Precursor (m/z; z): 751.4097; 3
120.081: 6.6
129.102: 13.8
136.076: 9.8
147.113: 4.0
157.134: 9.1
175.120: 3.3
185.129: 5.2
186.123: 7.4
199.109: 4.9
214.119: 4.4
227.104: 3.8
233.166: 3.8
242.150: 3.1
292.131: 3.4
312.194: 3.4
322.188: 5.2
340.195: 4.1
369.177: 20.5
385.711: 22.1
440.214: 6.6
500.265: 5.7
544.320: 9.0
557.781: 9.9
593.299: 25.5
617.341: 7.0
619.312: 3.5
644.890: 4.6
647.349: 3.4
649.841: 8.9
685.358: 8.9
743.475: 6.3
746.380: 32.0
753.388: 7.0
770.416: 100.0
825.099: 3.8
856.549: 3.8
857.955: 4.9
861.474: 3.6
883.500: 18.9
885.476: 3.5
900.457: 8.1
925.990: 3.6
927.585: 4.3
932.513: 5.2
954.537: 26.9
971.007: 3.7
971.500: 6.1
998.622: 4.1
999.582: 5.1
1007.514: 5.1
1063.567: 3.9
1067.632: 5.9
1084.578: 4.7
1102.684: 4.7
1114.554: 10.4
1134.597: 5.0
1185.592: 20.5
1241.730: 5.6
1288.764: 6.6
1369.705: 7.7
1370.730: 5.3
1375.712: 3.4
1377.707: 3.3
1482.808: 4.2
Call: FRDVVEPGVDALALPELQQR
Certainty: secure, 99%
Mods: none
Calculated monoisotopic mass: 2251.1961 Da
Explained intensity: 68%
Cleavages seen: 11 of 19
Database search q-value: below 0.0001
From protein: Gliding motility protein SprA N-terminal domain-containing protein (Celly_1877, F0RCK3)
Measured neutral mass: 2251.207 Da
Stretches of unproven order: F1-V5, P7-G8, P15-E16, L17-Q19
Assignments: 770.416 is y6 | 746.380 is b6 | 954.537 is y8 | 593.299 is b11 2+ | 385.711 is y6 2+ | 369.177 is internal PGVD | 1185.592 is b11 | 883.500 is y7 | 1114.554 is b10 | 557.781 is b10 2+ | 157.134 is internal AL-CO | 544.320 is y4 | 685.358 is b13 2+ | 649.841 is b12 2+ | 900.457 is b8 | 1369.705 is b13 | 617.341 is b5 | 753.388 is y6-NH3 | 120.081 is imm(F) | 440.214 is internal PGVDA | 500.265 is b9 2+ | 185.129 is internal AL | 199.109 is internal EP-CO | 1482.808 is b14 | 227.104 is internal EP | 175.120 is y1 | 242.150 is internal LQ

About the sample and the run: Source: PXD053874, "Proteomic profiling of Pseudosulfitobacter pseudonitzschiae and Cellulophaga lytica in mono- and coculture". Organisms in this study: Cellulophaga lytica and Pseudosulfitobacter pseudonitzschiae. The sample: material: cells from agar colonies; medium: RMAR agar (1.2% agar). The peptides come from proteins digested with trypsin. Instrument: Orbitrap Exploris 480, HCD.